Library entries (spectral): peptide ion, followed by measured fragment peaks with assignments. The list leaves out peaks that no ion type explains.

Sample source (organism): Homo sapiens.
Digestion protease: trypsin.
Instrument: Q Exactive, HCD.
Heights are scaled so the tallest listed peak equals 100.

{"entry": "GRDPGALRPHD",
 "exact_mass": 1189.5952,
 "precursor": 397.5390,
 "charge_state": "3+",
 "peak_list": [[110.072,98,"H immonium"],[112.087,8,"R-NH3 immonium"],[127.087,7,"internal PG-CO"],[155.082,15,"internal PG"],[197.104,13,"b2-NH3+"],[235.120,12,"internal PH"],[271.104,9,"y2+"],[329.156,100,"b3+"],[341.230,7,"internal ALR"],[368.158,13,"y3+"],[412.231,11,"b8++"],[431.735,13,"y8++"],[460.757,27,"b9++"],[483.230,47,"b5+"],[554.268,27,"b6+"],[637.341,8,"y5+"]]}
Certainty: almost certain

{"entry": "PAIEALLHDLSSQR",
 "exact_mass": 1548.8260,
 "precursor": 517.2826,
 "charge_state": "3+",
 "peak_list": [[110.071,100,"H immonium"],[141.102,85,"a2+"],[157.133,42,"internal AI-CO"],[169.097,89,"b2+"],[175.118,21,"y1+"],[185.128,28,"internal AI"],[201.087,18,"internal EA"],[216.098,6,"internal SQ"],[243.133,28,"internal IE"],[253.093,20,"internal HD"],[282.181,18,"b3+"],[314.170,58,"internal AIE"],[366.175,7,"internal LHD"],[385.207,20,"internal AIEA"],[390.210,9,"y3+"],[421.708,59,"y7++"],[427.256,6,"internal IEAL"],[477.239,32,"y4+"],[478.249,25,"y8++"],[482.257,22,"b5+"],[534.793,8,"y9++"],[570.309,18,"y10++"],[590.326,61,"y5+"],[634.833,10,"y11++"],[691.373,23,"y12++"],[705.351,85,"y6+"],[726.885,18,"y13++"],[842.408,88,"y7+"],[955.488,39,"y8+"]]}
Certainty: almost certain

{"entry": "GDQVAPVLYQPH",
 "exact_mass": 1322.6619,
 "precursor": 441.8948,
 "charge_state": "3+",
 "peak_list": [[101.071,40,"Q immonium"],[110.071,30,"H immonium"],[136.075,49,"Y immonium"],[145.060,11,"a2+"],[156.077,71,"y1+"],[169.097,4,"internal AP"],[169.133,22,"internal PV-CO"],[173.056,12,"b2+"],[197.128,10,"internal PV"],[200.139,4,"internal QV-CO"],[228.133,4,"internal QV"],[235.119,48,"y2-H2O+"],[244.092,12,"internal DQ"],[253.129,100,"y2+"],[292.130,10,"internal YQ"],[301.114,16,"b3+"],[363.179,5,"y3-H2O+"],[364.159,19,"y3-NH3+"],[400.182,11,"b4+"],[471.217,15,"b5+"],[544.250,14,"y4+"],[657.333,12,"y5+"]]}
Certainty: almost certain